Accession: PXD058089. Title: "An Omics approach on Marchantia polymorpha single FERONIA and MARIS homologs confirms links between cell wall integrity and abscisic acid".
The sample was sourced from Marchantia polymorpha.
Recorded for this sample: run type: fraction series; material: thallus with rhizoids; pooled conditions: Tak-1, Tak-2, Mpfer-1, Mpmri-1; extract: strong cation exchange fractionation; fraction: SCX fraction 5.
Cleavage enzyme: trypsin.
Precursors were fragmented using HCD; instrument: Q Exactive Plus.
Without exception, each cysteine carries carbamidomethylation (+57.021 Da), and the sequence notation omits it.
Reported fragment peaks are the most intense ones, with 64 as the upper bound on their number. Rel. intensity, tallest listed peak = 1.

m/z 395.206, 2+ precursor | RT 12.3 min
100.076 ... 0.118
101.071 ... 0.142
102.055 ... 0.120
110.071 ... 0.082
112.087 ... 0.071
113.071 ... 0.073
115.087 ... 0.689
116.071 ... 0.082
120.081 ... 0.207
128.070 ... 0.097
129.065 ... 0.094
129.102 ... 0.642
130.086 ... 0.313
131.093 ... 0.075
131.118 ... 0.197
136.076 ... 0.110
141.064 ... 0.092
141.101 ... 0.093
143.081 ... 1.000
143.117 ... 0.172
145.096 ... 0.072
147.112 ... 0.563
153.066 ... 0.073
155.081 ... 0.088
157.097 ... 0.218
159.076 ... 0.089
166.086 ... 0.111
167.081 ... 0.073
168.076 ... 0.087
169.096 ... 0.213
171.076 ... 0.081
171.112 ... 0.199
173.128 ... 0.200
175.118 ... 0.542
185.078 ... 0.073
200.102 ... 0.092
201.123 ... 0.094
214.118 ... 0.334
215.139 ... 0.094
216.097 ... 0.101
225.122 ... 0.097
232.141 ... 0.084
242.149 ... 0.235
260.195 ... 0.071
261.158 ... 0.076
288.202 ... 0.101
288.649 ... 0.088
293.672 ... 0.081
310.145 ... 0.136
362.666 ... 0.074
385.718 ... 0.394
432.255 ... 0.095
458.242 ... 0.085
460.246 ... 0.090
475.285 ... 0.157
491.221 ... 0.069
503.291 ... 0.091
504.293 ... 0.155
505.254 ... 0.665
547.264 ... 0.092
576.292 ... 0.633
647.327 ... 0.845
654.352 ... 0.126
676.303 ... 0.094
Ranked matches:
- AAAAGCLR (confidence 95%)
Modifications: only the fixed ones
Chemical formula: C31H56N12O10S
Intensity explained: 40%
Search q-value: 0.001
Precursor neutral mass: 788.397 Da
Assignments: 112.087 = R-17 immonium, 115.087 = a2, 143.081 = b2, 175.118 = y1, 200.102 = internal AAG, 214.118 = b3, 288.202 = y2, 288.649 = y5^2, 505.254 = y4, 576.292 = y5, 647.327 = y6